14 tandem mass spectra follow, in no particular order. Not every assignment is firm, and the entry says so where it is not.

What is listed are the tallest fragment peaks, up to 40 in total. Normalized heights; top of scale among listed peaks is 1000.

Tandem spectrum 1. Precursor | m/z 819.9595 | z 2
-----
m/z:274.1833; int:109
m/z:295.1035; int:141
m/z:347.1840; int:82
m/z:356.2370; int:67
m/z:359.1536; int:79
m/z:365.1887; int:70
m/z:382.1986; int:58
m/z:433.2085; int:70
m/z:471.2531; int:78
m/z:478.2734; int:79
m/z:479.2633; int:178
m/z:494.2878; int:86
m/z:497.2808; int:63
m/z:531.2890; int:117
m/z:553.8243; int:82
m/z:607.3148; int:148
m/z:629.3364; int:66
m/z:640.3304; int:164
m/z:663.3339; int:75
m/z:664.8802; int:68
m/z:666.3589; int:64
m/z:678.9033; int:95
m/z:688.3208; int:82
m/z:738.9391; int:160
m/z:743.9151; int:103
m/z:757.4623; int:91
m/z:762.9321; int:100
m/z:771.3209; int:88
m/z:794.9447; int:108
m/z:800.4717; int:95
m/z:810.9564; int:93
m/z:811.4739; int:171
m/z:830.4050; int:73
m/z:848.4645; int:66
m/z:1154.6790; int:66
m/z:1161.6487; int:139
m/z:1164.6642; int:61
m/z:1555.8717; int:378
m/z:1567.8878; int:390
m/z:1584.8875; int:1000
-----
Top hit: unassigned

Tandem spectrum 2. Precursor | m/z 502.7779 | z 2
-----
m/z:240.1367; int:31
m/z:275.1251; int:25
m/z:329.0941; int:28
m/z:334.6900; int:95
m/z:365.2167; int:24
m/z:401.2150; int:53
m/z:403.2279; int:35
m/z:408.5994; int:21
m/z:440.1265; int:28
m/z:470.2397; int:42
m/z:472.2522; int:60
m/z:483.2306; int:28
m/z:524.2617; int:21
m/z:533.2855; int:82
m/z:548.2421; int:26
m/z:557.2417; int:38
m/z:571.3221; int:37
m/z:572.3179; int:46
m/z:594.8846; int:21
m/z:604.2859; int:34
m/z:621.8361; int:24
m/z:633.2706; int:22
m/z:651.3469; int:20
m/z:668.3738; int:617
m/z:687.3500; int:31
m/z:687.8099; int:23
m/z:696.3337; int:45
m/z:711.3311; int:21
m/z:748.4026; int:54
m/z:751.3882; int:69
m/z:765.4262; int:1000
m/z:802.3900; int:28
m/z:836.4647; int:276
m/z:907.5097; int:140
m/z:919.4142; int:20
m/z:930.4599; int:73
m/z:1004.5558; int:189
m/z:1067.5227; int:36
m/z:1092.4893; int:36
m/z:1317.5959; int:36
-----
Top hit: PAAPPVAPER
Certainty: confident
Modified residues: none; Chemical formula: C45H73N13O13; Error: -3.8 ppm; Protein: Reticulon-4 (RTN4, Q9NQC3); Species: Homo sapiens; Termini: one end was not made by the enzyme
Ion assignments: y7 (765.4262), y6 (668.3738), y8 (836.4647), precursor (1004.5558), y9 (907.5097), y6++ (334.6900), y4 (472.2522), y7-NH3 (748.4026), y3 (401.2150), y5 (571.3221), b3 (240.1367), int(APPV) (365.2167), y6-NH3 (651.3469)

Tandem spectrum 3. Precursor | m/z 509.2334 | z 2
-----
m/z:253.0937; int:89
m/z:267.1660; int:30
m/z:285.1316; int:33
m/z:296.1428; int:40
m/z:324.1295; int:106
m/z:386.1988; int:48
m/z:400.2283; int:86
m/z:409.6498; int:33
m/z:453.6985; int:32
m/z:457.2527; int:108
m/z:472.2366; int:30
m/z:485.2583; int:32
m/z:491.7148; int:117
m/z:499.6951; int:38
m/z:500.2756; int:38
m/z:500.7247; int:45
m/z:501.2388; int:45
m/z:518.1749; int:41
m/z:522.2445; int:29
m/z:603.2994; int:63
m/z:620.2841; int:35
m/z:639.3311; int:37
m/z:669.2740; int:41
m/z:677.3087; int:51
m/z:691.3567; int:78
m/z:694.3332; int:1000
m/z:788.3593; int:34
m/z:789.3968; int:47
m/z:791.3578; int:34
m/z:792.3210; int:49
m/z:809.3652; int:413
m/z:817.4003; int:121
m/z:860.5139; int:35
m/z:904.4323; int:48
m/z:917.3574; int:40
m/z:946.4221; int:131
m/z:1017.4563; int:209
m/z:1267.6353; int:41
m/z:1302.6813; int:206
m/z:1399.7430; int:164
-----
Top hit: AHDPSGMFR
Certainty: possible
Ion assignments: y6 (694.3332), y7 (809.3652), precursor (1017.4563), y8 (946.4221), b3 (324.1295), int(HD) (253.0937), y6-NH3 (677.3087), y7-NH3 (792.3210), precursor-NH3++ (500.7247), y7-H2O (791.3578)

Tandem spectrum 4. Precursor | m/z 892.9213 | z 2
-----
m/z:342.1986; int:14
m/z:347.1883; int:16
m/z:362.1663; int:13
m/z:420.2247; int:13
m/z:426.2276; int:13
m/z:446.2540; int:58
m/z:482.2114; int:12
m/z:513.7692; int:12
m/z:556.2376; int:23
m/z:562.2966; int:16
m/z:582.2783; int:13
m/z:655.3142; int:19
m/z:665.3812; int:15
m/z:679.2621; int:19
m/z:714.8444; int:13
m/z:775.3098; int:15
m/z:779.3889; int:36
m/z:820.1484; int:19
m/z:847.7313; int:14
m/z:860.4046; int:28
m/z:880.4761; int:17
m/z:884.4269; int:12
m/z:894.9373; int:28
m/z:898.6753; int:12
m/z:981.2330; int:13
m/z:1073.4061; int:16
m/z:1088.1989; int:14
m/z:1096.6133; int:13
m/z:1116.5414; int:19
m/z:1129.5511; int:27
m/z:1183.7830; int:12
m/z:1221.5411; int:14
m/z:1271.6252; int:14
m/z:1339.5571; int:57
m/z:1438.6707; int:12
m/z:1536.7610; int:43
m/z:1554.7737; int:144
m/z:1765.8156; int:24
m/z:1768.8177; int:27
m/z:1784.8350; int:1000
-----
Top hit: DDPLTNLNTAFDVAEK with a sodium ion in place of a proton (+21.982 Da) (unlocalised)
Certainty: unlikely
Ion assignments: y14 (1554.7737), y4 (446.2540), b12 (1339.5571), y14-H2O (1536.7610), y10 (1129.5511), y3 (347.1883), b13 (1438.6707), y8-H2O (884.4269)

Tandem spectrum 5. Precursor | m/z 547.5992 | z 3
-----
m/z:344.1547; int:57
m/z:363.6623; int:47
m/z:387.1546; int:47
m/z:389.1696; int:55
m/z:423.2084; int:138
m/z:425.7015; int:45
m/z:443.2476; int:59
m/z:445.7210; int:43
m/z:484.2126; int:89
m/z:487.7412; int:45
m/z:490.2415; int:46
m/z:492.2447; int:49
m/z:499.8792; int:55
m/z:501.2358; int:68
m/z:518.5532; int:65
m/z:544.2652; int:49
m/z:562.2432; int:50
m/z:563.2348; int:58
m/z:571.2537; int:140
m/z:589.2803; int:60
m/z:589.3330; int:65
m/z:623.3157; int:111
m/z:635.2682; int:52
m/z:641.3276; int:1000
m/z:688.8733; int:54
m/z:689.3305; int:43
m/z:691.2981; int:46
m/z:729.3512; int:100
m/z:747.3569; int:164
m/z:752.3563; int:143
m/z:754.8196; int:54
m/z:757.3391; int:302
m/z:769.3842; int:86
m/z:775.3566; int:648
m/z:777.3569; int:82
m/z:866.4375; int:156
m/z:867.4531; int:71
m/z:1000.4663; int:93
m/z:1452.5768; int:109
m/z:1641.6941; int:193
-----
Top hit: EGPHPAWPQPVTTSH
Certainty: probable
Modified residues: none; Chemical formula: C74H105N21O22; Error: +0.9 ppm; Protein: Tensin-1 (TNS1, Q9HBL0); Species: Homo sapiens; Termini: one end was not made by the enzyme
Ion assignments: y6 (641.3276), b7 (775.3566), b7-H2O (757.3391), y14-H2O++ (747.3569), y8 (866.4375), y7-NH3 (752.3563), b6-H2O (571.2537), y6-H2O (623.3157), b9 (1000.4663), y7 (769.3842), b6 (589.2803), y3 (344.1547), y5 (544.2652)

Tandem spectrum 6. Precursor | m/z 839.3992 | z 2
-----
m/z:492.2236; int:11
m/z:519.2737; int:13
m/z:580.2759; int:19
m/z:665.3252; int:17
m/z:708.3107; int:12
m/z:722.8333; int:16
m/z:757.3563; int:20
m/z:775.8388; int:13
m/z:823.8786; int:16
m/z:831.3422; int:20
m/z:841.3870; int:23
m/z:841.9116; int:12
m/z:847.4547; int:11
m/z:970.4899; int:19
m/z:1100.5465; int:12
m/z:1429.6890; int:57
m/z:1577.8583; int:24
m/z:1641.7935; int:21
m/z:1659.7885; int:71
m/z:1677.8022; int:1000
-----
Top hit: unidentified

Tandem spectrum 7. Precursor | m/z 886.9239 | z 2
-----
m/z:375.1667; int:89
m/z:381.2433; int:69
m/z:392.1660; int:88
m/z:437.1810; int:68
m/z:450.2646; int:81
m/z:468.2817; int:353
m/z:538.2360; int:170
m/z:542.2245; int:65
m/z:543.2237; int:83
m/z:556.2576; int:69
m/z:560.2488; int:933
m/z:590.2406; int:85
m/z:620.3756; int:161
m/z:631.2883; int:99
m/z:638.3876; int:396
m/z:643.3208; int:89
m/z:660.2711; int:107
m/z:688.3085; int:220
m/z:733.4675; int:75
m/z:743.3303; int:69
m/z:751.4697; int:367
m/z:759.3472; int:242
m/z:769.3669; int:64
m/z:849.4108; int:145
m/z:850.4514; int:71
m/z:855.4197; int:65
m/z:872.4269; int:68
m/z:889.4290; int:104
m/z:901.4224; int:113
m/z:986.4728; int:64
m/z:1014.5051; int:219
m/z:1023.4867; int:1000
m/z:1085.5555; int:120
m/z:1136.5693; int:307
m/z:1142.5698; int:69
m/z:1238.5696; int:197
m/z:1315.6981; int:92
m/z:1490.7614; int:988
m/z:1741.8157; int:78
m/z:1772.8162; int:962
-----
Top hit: TNC(cam)NVAVINVGAPAAGMN
Certainty: probable
Modified residues: carbamidomethylation on C3; Chemical formula: C72H121N23O25S2; Error: -0.7 ppm; Protein: ATP-dependent 6-phosphofructokinase, platelet type (PFKP, Q01813); Species: Homo sapiens; Termini: one end was not made by the enzyme
Ion assignments: y6 (560.2488), b7 (759.3472), y8 (688.3085), y11 (1014.5051), b10 (1085.5555), y10 (901.4224), b6 (660.2711), y7 (631.2883), y4 (392.1660), y6-NH3 (543.2237), b11 (1142.5698), b8 (872.4269), b9 (986.4728)

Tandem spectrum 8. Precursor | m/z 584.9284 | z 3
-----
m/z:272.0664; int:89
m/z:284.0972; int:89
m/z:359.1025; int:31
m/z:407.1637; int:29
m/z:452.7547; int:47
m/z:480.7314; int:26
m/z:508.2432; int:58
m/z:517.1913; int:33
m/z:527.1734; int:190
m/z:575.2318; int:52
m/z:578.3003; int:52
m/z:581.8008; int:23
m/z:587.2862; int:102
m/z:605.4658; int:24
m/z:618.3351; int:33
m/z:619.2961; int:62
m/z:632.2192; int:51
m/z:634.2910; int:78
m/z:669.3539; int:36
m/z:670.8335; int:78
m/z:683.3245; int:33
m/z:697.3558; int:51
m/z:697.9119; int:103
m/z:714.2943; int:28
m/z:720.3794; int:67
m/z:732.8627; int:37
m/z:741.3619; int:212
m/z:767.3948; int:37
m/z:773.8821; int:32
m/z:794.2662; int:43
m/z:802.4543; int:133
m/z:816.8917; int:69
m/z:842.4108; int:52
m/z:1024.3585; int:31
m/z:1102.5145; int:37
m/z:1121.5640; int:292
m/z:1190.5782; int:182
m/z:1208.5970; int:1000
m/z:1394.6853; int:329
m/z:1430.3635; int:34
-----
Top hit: C(cam)Q(-nh3)SWSSMTPHRHQK
Certainty: possible
Ion assignments: y10 (1208.5970), y11 (1394.6853), y9 (1121.5640), y12++ (741.3619), b4-H2O (527.1734), y10-H2O (1190.5782), y6 (802.4543), b2 (272.0664), b5 (632.2192), b3 (359.1025), int(SSMT) (407.1637)

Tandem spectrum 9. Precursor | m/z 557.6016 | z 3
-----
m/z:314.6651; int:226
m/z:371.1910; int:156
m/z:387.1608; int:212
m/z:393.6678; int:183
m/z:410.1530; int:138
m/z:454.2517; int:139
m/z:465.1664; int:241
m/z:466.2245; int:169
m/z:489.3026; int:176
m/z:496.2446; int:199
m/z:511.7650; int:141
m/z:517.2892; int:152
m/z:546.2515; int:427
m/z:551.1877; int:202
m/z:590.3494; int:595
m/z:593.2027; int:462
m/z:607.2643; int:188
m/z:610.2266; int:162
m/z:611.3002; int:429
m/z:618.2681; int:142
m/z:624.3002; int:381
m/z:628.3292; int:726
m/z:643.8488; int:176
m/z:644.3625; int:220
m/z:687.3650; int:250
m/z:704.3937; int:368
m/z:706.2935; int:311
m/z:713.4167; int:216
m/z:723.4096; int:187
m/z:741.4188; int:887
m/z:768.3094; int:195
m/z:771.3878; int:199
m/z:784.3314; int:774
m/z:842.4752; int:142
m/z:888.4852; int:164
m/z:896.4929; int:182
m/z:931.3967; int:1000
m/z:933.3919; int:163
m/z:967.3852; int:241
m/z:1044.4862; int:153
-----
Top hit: C(cys)QLEINFNTLQTK
Certainty: unlikely
Ion assignments: y5 (590.3494), b4 (593.2027), y6 (704.3937), b5 (706.2935), y6-NH3 (687.3650), b7 (967.3852), y4 (489.3026), int(QLE) (371.1910)

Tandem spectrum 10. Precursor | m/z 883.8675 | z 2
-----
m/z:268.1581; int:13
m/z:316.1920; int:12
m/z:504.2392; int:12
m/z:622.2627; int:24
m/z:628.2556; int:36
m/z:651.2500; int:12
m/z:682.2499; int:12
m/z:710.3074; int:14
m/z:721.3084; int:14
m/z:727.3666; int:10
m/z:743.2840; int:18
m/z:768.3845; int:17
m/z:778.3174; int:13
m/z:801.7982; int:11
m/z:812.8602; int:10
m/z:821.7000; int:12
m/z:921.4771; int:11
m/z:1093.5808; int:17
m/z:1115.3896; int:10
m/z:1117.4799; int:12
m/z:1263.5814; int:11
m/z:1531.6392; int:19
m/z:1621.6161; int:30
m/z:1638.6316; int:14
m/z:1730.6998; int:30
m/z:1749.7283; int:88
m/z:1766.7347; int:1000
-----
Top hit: SFDYHQFVDETNDK and a sodium ion in place of a proton (+21.982 Da), position not fixed by the fragments
Certainty: possible
Ion assignments: precursor (1766.7347), y5 (628.2556), y6 (743.2840), b6 (778.3174), y9 (1117.4799), b13-H2O++ (801.7982)

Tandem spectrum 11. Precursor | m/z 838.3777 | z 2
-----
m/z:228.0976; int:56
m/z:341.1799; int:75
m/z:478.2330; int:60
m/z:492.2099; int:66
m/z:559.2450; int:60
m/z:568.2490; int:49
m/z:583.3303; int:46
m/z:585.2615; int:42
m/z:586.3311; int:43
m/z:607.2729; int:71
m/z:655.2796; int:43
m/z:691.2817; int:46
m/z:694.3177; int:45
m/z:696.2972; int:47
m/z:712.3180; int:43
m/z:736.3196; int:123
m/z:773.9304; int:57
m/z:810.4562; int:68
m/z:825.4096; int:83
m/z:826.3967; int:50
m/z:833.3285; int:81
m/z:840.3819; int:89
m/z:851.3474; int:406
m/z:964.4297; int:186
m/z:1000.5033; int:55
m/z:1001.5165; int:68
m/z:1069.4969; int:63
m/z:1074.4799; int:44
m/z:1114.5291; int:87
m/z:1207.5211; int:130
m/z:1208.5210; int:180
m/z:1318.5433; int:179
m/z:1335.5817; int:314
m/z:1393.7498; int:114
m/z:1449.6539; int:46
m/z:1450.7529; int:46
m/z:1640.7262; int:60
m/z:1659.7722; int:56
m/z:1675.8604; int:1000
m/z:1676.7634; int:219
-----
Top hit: (+26)-NSLQDQLDEEMEAK
Certainty: probable
Modified residues: an acetaldehyde adduct on the N-terminus; Error: +0.1 ppm; Protein: Myosin-11 (MYH11, P35749); Species: Homo sapiens
Ion assignments: y7 (851.3474), y11 (1335.5817), y8 (964.4297), y10 iso1 (1208.5210), y11-NH3 (1318.5433), y10 (1207.5211), y6 (736.3196), b7 (825.4096), y7-H2O (833.3285), b3 (341.1799), y5 (607.2729), b9 (1069.4969), y4 (478.2330), b2 (228.0976), b6-H2O (694.3177), y9-H2O (1074.4799), b6 (712.3180)

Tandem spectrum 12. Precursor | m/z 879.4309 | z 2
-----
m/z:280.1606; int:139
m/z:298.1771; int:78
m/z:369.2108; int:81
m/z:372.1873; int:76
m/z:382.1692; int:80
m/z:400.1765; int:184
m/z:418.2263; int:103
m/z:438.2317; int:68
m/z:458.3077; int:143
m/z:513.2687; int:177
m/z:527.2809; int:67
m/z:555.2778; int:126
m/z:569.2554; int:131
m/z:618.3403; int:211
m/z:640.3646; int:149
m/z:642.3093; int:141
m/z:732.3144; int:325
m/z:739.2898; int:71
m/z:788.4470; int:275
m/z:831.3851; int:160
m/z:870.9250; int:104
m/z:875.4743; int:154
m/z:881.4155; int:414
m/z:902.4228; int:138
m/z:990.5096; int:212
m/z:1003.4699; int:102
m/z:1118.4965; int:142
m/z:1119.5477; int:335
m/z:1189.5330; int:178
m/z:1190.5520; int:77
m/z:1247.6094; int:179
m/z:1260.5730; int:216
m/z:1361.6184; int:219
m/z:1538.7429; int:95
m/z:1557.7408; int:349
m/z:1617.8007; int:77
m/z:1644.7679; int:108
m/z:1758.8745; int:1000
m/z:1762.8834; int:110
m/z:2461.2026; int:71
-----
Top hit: LSSVT(-h2o)AVDTAVYYC(cam)AR
Certainty: possible
Alternative assignments: LSS(-h2o)VTAVDTAVYYC(cam)AR (unlikely)
The doubt is over which residue is modified.
Protein: Immunoglobulin heavy variable 4-28 (IGHV4-28, A0A0C4DH34); Species: Homo sapiens
Ion assignments (top candidate): y14 (1557.7408), y5 (732.3144), y6 (831.3851), b7 (640.3646), y9 (1118.4965), y7 (902.4228), y4 (569.2554), y15 (1644.7679), precursor-NH3++ (870.9250), y8 (1003.4699), b4-H2O (369.2108)

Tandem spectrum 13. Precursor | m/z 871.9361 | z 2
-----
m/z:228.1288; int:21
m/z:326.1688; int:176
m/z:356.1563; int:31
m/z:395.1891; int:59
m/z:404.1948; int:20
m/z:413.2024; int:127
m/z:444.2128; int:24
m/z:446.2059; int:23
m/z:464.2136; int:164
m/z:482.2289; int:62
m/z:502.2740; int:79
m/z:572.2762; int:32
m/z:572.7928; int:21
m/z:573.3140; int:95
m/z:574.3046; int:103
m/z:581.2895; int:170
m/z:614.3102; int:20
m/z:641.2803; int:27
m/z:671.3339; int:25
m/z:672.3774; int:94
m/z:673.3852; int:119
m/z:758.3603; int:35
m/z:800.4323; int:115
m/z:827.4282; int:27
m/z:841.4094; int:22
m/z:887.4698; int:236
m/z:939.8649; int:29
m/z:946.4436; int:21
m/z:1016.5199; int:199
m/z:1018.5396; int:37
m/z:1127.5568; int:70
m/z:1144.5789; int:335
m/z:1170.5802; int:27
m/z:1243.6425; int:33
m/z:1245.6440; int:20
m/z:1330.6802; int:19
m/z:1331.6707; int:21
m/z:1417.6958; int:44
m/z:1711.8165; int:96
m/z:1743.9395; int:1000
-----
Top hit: (+26)-DALSSVQESQVAQQAR
Certainty: probable
Modified residues: an acetaldehyde adduct on the N-terminus; Error: -1.1 ppm; Protein: Apolipoprotein C-III (APOC3, P02656); Species: Homo sapiens
Ion assignments: y10 (1144.5789), y8 (887.4698), y9 (1016.5199), b3 (326.1688), b6-H2O (581.2895), b4 (413.2024), y7 (800.4323), y5 (573.3140), y6 (672.3774), y4 (502.2740), y10-NH3 (1127.5568), b5-H2O (482.2289), b4-H2O (395.1891), y13 (1417.6958), y11 (1243.6425), b11 (1170.5802), int(SVQE) (444.2128), y10++ (572.7928), y12 (1330.6802)

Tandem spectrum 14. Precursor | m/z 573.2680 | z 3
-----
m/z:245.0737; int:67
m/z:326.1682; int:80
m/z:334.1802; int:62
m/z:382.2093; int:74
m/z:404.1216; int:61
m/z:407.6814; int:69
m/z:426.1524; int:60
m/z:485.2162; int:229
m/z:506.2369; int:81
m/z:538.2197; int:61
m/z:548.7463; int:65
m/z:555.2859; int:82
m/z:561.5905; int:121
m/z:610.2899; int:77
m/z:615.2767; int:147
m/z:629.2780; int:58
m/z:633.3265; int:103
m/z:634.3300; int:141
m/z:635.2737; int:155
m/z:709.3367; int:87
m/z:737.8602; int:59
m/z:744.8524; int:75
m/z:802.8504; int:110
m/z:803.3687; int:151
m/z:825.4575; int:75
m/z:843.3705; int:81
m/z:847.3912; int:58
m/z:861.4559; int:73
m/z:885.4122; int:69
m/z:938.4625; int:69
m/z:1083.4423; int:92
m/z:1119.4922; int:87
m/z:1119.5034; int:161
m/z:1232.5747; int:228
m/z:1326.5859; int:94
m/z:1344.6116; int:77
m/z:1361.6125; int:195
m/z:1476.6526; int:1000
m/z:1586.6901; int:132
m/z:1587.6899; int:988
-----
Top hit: LQDEIQN(-nh3)MKEEMAR
Certainty: possible
Alternative assignments: LQDEIQ(-nh3)NMKEEMAR (unlikely)
The doubt is over which residue is modified.
Ion assignments (top candidate): y12 (1476.6526), y13-NH3 (1587.6899), int(QN(-nh3)MK) (485.2162), y10 (1232.5747), y11 (1361.6125), y5 (635.2737), y13-H2O (1586.6901), y13++ (802.8504), y9 (1119.4922), y4 (506.2369), y11-NH3 (1344.6116), int(DE) (245.0737)

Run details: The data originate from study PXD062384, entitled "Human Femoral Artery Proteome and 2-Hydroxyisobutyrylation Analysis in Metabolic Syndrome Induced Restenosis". Organism: Homo sapiens. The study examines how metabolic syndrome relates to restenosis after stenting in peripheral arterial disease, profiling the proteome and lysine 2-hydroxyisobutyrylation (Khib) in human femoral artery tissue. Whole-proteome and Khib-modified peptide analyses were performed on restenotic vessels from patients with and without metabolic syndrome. Enzymatic digestion was performed using trypsin. Instrument used: timsTOF Pro. Fragments with a clear isotope pattern were recalculated as singly charged ions.